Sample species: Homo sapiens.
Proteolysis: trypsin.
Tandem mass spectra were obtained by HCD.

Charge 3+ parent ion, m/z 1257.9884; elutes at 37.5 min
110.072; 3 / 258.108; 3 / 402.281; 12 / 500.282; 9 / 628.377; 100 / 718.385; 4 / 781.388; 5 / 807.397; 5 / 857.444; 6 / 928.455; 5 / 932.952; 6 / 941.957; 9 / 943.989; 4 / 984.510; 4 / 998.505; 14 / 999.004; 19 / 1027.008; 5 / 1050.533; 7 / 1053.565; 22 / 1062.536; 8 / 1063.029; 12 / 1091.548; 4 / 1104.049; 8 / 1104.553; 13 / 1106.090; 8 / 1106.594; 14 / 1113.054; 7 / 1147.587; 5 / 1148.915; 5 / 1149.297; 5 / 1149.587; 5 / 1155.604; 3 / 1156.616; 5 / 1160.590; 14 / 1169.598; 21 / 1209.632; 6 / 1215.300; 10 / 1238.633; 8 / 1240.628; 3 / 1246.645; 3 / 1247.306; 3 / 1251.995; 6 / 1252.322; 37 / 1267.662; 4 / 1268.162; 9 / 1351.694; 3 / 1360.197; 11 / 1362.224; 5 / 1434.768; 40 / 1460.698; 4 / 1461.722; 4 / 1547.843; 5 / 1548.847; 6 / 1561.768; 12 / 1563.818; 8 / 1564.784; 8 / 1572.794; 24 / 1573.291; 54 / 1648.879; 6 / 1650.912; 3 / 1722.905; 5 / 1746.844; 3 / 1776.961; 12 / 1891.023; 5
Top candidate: EGAAPGAARPTAPNAQTPSHLGATLPVGQPVGGDPEVRK
Certainty: probable
Mods: none
Precursor error: -0.5 ppm
Share of listed intensity explained: 82%
Cleavages seen: 17 of 38
From protein: SHC-transforming protein 1 (SHC1, P29353)
Residues: 370-408
Observed mass: 3770.943 Da
Residues whose order the peaks leave open: E1-A3, A4-R9, P10-A12, N14-Q16, P18-H20, P26-V27, G28-Q29, P30-V31, G32-D34, P35-E36, V37-K39
Identified fragments: {"110.072": "imm(H)", "258.108": "b(3)", "402.281": "y(3)", "628.377": "y(5)", "781.388": "b(9)", "857.444": "y(8)", "932.952": "b(20)-H2O(2+)", "941.957": "b(20)(2+)", "998.505": "b(21)(2+)", "999.004": "b(21)(2+) 13C", "1027.008": "b(22)(2+)", "1050.533": "b(12)", "1053.565": "y(10)", "1062.536": "b(23)(2+)", "1063.029": "b(23)(2+) 13C", "1104.049": "b(24)-H2O(2+)", "1104.553": "b(24)-NH3(2+)", "1106.090": "y(22)(2+)", "1106.594": "y(22)(2+) 13C", "1113.054": "b(24)(2+)", "1147.587": "b(13)", "1156.616": "y(23)(2+)", "1160.590": "b(25)-H2O(2+)", "1169.598": "b(25)(2+)", "1238.633": "y(12)", "1251.995": "precursor-H2O(3+)", "1252.322": "precursor-NH3(3+)", "1267.662": "b(27)(2+)", "1268.162": "b(27)(2+) 13C", "1351.694": "b(29)-NH3(2+)", "1360.197": "b(29)(2+)", "1434.768": "y(14)", "1547.843": "y(15)", "1548.847": "y(15) 13C", "1561.768": "b(17)", "1572.794": "b(34)(2+)", "1573.291": "b(34)(2+) 13C", "1648.879": "y(16)", "1776.961": "y(18)"}